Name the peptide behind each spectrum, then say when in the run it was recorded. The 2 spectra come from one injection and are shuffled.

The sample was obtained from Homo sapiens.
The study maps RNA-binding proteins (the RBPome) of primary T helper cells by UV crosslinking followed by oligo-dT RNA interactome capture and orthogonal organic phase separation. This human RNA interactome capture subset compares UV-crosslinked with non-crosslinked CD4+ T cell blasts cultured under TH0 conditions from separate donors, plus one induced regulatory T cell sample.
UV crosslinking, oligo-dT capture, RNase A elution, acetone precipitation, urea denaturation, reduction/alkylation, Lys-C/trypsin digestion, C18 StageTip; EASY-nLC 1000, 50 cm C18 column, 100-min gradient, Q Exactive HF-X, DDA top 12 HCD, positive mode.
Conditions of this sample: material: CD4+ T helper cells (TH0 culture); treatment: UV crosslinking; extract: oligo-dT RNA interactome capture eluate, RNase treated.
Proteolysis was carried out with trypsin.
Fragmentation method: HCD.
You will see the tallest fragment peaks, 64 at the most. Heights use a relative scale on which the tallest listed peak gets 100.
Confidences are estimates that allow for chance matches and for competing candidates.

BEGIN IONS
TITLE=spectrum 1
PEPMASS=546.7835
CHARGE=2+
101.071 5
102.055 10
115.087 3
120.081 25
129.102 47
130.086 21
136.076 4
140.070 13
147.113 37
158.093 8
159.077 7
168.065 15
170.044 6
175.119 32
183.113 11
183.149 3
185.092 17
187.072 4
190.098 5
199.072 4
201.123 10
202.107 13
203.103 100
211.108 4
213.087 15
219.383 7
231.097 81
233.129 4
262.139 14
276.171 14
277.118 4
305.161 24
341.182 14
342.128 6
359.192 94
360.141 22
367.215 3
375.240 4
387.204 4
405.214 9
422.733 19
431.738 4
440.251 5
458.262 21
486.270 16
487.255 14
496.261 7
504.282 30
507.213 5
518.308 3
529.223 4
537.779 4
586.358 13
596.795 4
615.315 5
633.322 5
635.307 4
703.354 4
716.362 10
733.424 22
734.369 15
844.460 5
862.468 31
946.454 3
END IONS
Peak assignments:
y1 147.113
y2 262.139
y3 359.192
y4 458.262
y5 586.358
y6 733.424
y6 2+ 367.215
y7 862.468
y7 2+ 431.738
y8 2+ 496.261
b2 231.097
b3 360.141
b4 507.213
b5 635.307
b6 734.369
b8 946.454
y1-H2O 129.102
y1-NH3 130.086
y3-H2O 341.182
y4-H2O 440.251
y7-H2O 844.460
y7-H2O 2+ 422.733
y8-H2O 2+ 487.255
b2-H2O 213.087
b3-H2O 342.128
b6-H2O 716.362
a2 203.103
p-H2O 2+ 537.779
int(FK) 276.171
int(EF) 277.118
int(FKV) 375.240
int(EFK-H2O) 387.204
int(EFK) 405.214
int(EFKV) 504.282
Imm-E 102.055
Imm-F 120.081
Proposed peptide: TEEFKVPDK
Certainty: very high, 99%
Recorded at 73.9 min

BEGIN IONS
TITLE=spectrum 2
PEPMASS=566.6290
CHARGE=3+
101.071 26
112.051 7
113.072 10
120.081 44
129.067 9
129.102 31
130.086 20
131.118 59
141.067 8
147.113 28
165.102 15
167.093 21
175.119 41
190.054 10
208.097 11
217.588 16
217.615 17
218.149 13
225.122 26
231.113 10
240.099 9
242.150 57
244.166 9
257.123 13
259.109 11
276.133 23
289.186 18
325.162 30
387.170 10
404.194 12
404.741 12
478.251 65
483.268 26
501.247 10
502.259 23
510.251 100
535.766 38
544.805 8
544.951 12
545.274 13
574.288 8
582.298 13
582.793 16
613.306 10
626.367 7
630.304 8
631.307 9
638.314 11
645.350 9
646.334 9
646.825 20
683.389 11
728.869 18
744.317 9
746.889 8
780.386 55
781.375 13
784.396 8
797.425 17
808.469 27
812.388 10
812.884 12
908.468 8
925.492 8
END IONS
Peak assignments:
y1 147.113
y2 218.149
y3 289.186
y4 483.268
y6 683.389
y7 797.425
y8 925.492
y12 2+ 728.869
b2 242.150
y1-H2O 129.102
y1-NH3 130.086
y7-NH3 780.386
y8-NH3 908.468
y10-H2O 2+ 582.298
y10-NH3 2+ 582.793
y11-H2O 2+ 646.334
y11-NH3 2+ 646.825
y13-NH3 2+ 784.396
b2-NH3 225.122
int(QFQ) 404.194
Imm-Q 101.071
Imm-F 120.081
Proposed peptide: LQFQQQQNSIH(+57.02)AAK
Certainty: high, 90%
Recorded at 47.1 min